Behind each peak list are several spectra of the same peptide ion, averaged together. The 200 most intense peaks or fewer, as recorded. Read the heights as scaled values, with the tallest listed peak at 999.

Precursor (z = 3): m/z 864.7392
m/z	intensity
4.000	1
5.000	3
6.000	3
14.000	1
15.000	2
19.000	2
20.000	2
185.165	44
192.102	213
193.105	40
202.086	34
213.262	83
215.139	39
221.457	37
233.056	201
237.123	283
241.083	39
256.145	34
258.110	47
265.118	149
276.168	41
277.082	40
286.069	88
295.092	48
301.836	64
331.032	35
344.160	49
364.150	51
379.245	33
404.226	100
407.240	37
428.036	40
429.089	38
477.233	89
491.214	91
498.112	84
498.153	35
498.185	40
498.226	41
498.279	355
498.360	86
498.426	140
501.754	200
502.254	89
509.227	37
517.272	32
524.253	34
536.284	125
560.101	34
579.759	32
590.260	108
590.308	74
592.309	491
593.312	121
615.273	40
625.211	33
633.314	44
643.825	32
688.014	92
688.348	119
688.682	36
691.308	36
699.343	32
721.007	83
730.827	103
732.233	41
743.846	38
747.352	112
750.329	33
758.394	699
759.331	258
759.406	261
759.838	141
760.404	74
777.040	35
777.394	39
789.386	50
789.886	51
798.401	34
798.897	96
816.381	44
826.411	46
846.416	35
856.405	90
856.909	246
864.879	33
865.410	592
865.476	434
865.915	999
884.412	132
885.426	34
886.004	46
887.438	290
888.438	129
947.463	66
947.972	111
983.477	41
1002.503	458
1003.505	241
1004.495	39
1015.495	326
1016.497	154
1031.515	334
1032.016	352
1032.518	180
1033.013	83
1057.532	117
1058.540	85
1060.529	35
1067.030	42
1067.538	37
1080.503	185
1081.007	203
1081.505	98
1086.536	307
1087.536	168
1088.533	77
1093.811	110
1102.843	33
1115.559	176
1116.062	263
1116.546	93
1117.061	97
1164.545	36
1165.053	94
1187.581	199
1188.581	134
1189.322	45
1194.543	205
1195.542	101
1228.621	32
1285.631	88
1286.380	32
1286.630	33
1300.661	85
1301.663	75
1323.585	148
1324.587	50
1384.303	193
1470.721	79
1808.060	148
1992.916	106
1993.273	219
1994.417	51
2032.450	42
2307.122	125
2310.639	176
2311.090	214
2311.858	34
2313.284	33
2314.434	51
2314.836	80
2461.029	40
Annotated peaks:
237.123 → a2+
265.118 → b2+
344.160 → b3-H2O+
501.754 → y9++
502.254 → y9++ iso1
592.309 → y5+
593.312 → y5+ iso1
947.463 → y18-H3PO4++
947.972 → y18-H3PO4++ iso1
1002.503 → y9+
1003.505 → y9+ iso1
1004.495 → y9+ iso2
1031.515 → y20-H3PO4++
1032.016 → y20-H3PO4++ iso1
1032.518 → y20-H3PO4++ iso2
1033.013 → y20-H3PO4++ iso3
1067.030 → y21-H3PO4++
1067.538 → y21-H3PO4++ iso1
1080.503 → y20++
1081.007 → y20++ iso1
1081.505 → y20++ iso2
1115.559 → y22-H3PO4++
1116.062 → y22-H3PO4++ iso1
1116.546 → y22-H3PO4++ iso2
1117.061 → y22-H3PO4++ iso3
1164.545 → y22++
1165.053 → y22++ iso1
1285.631 → y11+
1286.630 → y11+ iso1
Suggested sequence: YTPAPAS(+79.97)GSRPAAPWPNAQPGYQK
Probability correct: 70%
Close rivals: YTPAPASGS(+79.97)RPAAPWPNAQPGYQK (20%)
The fragments leave the site open.

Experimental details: Source organism: Escherichia coli. The experiment used HCD for fragmentation.